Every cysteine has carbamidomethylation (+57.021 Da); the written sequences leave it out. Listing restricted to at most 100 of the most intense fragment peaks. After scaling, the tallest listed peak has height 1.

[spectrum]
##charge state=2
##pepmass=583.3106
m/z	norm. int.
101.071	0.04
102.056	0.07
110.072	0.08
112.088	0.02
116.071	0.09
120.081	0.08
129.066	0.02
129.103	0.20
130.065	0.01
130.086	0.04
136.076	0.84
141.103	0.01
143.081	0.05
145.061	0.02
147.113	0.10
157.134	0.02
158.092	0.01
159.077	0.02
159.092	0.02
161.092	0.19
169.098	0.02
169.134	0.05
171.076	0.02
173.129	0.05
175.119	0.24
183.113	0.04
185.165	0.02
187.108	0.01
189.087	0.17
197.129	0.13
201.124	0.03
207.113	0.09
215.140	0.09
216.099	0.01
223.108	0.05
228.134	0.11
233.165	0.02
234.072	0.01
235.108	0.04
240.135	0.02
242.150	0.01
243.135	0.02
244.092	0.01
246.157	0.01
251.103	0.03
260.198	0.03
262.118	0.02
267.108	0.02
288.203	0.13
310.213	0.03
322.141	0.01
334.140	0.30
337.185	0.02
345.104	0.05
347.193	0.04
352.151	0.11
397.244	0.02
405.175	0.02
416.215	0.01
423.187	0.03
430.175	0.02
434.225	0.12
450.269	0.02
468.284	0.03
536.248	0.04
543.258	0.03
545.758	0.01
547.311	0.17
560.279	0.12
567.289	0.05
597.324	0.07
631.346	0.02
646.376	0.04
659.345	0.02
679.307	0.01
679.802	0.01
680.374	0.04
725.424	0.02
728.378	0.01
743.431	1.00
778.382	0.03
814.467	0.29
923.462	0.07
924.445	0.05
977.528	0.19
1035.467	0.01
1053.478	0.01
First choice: TSYAPVISAEK, confident
PTMs: none
Chemical formula: C52H84N12O18
Calculated monoisotopic mass: 1164.6027 Da
Error: +3.4 ppm
Cleavages seen: 8 of 10
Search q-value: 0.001
Taxon: Trypanosoma brucei
Assignments: E immonium at 102.056, y1-H2O+ at 129.103, y1-NH3+ at 130.086, Y immonium at 136.076, AP-CO internal at 141.103, y1+ at 147.113, SA internal at 159.077, a2+ at 161.092, AP internal at 169.098, PV-CO internal at 169.134, b2-H2O+ at 171.076, IS-CO internal at 173.129, IS-H2O internal at 183.113, b2+ at 189.087, PV internal at 197.129, IS internal at 201.124, YA-CO internal at 207.113, SY-CO internal at 223.108, YA internal at 235.108, SY internal at 251.103, PVI internal at 310.213, SYA internal at 322.141, b3-H2O+ at 334.140, y3+ at 347.193, b3+ at 352.151, PVIS internal at 397.244, b4-H2O+ at 405.175, y4-H2O+ at 416.215, b4+ at 423.187, y4+ at 434.225, PVISA internal at 468.284, y5+ at 547.311, PVISAE internal at 597.324, y6+ at 646.376, y7-H2O+ at 725.424, y7+ at 743.431, y8+ at 814.467, y9+ at 977.528

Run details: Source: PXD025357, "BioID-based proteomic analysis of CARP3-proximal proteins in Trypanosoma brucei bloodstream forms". The sample comes from Trypanosoma brucei. Experimental condition: material: cells; time: bloodstream form. Proteins were cut into peptides with trypsin. Acquired on Q Exactive. Where isotope peaks gave a fragment's charge, it was converted to its singly charged m/z.